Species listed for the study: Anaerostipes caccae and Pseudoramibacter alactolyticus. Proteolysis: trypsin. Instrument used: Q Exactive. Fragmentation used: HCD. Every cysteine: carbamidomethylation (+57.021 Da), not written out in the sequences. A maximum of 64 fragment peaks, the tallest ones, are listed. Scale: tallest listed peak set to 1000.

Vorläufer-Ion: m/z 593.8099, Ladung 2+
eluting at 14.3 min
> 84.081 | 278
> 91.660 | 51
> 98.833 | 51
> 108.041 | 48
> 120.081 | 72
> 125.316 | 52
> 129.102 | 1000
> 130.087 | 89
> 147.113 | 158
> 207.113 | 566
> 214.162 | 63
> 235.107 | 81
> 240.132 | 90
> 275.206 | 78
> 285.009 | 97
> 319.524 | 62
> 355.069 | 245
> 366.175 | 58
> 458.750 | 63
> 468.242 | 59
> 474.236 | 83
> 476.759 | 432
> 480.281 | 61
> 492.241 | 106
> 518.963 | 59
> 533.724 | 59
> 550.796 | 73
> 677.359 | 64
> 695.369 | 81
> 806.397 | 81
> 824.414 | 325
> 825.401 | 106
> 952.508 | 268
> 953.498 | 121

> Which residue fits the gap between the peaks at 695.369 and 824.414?
Delta = 129.045; match: glutamate (E) (residue mass 129.043).

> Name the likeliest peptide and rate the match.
{"SFKEEYQKK": "99%"}

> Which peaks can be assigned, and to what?
imm(K-NH3) = 84.081, imm(F) = 120.081, y(1)-H2O = 129.102, y(1)-NH3 = 130.087, y(1) = 147.113, a(2) = 207.113, b(2) = 235.107, y(2) = 275.206, y(7)-NH3++ = 468.242, b(4)-H2O = 474.236, y(7)++ = 476.759, b(4) = 492.241, y(5)-H2O = 677.359, y(5) = 695.369, y(6)-H2O = 806.397, y(6) = 824.414, y(7) = 952.508

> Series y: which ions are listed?
y1, y2, y5, y6 and y7.

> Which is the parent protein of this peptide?
Butyryl-CoA:acetate CoA-transferase (ANACAC_01149, B0MC58, Anaerostipes caccae), residues 2 to 10.